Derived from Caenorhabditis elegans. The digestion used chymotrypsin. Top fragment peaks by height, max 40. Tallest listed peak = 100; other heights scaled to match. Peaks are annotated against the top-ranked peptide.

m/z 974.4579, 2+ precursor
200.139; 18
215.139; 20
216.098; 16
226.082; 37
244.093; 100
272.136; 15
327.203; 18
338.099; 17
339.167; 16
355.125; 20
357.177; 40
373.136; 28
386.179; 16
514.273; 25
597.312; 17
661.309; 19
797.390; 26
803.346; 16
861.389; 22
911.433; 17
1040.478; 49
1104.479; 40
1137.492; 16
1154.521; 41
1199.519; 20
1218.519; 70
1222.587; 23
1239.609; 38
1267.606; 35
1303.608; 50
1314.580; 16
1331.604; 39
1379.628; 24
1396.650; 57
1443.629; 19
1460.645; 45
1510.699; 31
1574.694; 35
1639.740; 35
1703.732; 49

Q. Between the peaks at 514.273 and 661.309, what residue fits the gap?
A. The peaks are 147.036 apart, matching methionine (M) with oxidation with residue mass 147.035.

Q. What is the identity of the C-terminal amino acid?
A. L/I, leucine or isoleucine.

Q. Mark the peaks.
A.
| m/z | ion |
|---|---|
| 272.136 | b2 +DR |
| 386.179 | b3 +N |
| 514.273 | b4 +K |
| 661.309 | b5 +M[+15.9949] |
| 861.389 | b7 +AE |
| 1104.479 | b9 +NE |
| 1218.519 | b10 +N |
| 1331.604 | b11 +L |
| 1460.645 | b12 +E |
| 1574.694 | b13 +N |
| 1703.732 | b14 +E |
| 597.312 | b5-CH4SO |
| 797.390 | b7-CH4SO |
| 911.433 | b8-CH4SO |
| 1040.478 | b9-CH4SO |
| 1154.521 | b10-CH4SO |
| 1267.606 | b11-CH4SO |
| 1314.580 | b11-NH3 |
| 1396.650 | b12-CH4SO |
| 1443.629 | b12-NH3 |
| 1510.699 | b13-CH4SO |
| 1639.740 | b14-CH4SO |
| 1303.608 | a11 |
| 339.167 | internal-ENL-H2O |
| 355.125 | internal-ENE-H2O |
| 357.177 | internal-ENL |
| 373.136 | internal-ENE |

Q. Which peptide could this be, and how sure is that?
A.
1. DRNKM[+15.9949]AENENLENEIL (almost certain, 99%)

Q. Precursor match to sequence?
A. We calculate m/z 974.4575, so the error is +0.5 ppm.